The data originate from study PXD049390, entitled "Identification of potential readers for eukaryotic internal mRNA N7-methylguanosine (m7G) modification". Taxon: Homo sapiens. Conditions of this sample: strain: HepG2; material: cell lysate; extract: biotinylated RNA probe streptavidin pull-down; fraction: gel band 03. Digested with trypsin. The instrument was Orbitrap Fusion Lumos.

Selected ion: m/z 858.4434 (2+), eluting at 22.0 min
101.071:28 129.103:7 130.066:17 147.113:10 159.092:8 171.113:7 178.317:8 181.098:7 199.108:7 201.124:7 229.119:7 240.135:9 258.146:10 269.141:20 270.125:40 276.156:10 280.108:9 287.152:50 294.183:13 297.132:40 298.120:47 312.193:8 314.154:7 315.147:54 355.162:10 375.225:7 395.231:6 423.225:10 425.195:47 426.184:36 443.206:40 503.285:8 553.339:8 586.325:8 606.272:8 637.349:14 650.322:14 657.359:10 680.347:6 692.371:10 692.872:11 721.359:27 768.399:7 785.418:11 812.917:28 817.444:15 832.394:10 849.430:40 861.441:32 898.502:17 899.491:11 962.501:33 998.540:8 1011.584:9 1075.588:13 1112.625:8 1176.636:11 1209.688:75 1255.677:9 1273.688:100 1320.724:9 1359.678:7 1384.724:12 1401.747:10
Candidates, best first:
* QWQPTLLQAM[Oxidation]QVEK (99%)
Modified residues: oxidation on M10 | Monoisotopic mass: 1714.8712 Da | Share of listed intensity explained: 70% | Cleavages seen: 11 of 13 | Source protein: TATA box-binding protein-associated factor RNA polymerase I subunit C (TAF1C, Q15572) | Organism: Homo sapiens | Observed mass: 1714.872 Da | Order taken from the database: Q1-W2, L7-Q8
Ions assigned:
101.071 28 a1
129.103 7 y1-H2O
130.066 17 unknown
147.113 10 y1
159.092 8 imm. W
171.113 7 internal PT-CO
178.317 8 unknown
181.098 7 internal PT-H2O
199.108 7 internal PT
201.124 7 internal VE-CO
229.119 7 internal VE
240.135 9 unknown
258.146 10 y2-H2O
269.141 20 unknown
270.125 40 unknown
276.156 10 y2
280.108 9 unknown
287.152 50 a2
294.183 13 internal PTL-H2O
297.132 40 unknown
298.120 47 b2-NH3
312.193 8 internal PTL
314.154 7 unknown
315.147 54 b2
355.162 10 unknown
375.225 7 y3
395.231 6 unknown
423.225 10 unknown
425.195 47 b3-H2O
426.184 36 b3-NH3
443.206 40 b3
503.285 8 y4
553.339 8 internal PTLLQ
586.325 8 y5-CH4SO
606.272 8 unknown
637.349 14 y11++
650.322 14 y5
657.359 10 y6-CH4SO
680.347 6 unknown
692.371 10 y12-H2O++
692.872 11 y12-H2O++ 13C
721.359 27 y6
768.399 7 unknown
785.418 11 y13-H2O++
812.917 28 unknown
817.444 15 unknown
832.394 10 y7-NH3
849.430 40 unknown
861.441 32 unknown
898.502 17 y8-CH4SO
899.491 11 unknown
962.501 33 y8
998.540 8 unknown
1011.584 9 y9-CH4SO
1075.588 13 y9
1112.625 8 unknown
1176.636 11 y10
1209.688 75 y11-CH4SO
1255.677 9 y11-H2O
1273.688 100 y11
1320.724 9 unknown
1359.678 7 unknown
1384.724 12 y12-NH3
1401.747 10 y12